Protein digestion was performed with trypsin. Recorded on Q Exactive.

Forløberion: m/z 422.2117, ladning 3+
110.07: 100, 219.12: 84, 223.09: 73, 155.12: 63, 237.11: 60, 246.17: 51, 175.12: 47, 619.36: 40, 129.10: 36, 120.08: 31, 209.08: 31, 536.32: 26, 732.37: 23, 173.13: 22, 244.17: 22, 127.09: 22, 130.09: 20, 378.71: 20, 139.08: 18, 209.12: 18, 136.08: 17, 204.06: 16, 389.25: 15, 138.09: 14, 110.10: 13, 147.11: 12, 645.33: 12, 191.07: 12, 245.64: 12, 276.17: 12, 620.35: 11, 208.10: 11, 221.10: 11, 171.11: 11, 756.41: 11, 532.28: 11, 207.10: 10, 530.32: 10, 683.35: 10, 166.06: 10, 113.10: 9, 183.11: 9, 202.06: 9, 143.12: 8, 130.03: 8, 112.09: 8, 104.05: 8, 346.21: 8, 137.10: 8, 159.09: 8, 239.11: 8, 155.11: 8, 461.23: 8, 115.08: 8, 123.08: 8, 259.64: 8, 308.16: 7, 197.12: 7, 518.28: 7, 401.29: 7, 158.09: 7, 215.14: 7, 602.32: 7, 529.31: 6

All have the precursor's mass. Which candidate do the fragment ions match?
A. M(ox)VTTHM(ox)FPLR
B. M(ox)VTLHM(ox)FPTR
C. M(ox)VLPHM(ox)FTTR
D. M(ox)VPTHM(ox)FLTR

D, i.e. M(ox)VPTHM(ox)FLTR.

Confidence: 99%
Explained peaks: 175.12 is y1+ | 276.17 is y2+ | 389.25 is y3+ | 536.32 is y4+ | 683.35 is y5+ | 461.23 is y7++ | 158.09 is y1-NH3+ | 619.36 is y5-CH4SO+ | 183.11 is b2-CH4SO+ | 219.12 is a2+ | 104.05 is imm M | 110.07 is imm H | 112.09 is imm R-NH3 | 120.08 is imm F